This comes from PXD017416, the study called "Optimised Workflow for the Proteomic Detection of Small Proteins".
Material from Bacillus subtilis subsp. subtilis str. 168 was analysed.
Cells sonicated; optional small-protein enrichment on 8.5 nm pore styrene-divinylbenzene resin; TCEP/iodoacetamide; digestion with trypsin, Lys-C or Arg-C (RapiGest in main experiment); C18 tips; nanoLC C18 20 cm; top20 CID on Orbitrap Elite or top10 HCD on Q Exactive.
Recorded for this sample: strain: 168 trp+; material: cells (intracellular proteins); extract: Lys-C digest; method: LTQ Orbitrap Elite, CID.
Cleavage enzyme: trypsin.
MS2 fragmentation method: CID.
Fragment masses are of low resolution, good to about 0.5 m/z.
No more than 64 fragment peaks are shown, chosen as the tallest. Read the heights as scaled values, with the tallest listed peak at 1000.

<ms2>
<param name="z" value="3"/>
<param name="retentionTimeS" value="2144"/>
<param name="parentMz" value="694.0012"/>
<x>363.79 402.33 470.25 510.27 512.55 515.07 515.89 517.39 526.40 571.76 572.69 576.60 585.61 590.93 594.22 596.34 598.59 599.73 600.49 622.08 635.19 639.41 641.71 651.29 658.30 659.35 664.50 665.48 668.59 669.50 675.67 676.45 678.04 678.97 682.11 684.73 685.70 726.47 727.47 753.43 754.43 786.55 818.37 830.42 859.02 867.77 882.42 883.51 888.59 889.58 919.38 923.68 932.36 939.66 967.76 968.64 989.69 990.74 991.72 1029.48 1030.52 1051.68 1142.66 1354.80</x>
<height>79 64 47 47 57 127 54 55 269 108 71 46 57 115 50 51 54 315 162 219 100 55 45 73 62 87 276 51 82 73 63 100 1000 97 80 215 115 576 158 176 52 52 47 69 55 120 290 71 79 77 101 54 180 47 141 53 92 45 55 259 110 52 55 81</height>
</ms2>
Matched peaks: y4+ (510.27); y5+ +E (639.41); y6+ +N (753.43); y7+ +E (882.42); y8+ +F (1029.48); y9+ +L (1142.66); y9++ (571.76); y11+ +PD (1354.80); y11++ (678.04); b7+ (726.47); b7++ (363.79); b10+ +PDL (1051.68); b10++ (526.40); b11++ +F (599.73); b12++ +E (664.50); b15++ +NEY (867.77); b16++ +E (932.36); b17++ +A (967.76); b11-H2O++ (590.93); b7+ isotope (727.47); y6+ isotope (754.43); y7+ isotope (883.51); y8+ isotope (1030.52)
Candidate peptides:
- GVRGDIQPDLFENEYEAK (99%)
Mods: none; Molecular formula: C91H138N24O32; Monoisotopic mass: 2078.9909 Da; Explained intensity: 59%; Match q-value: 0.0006; Neutral mass: 2078.982 Da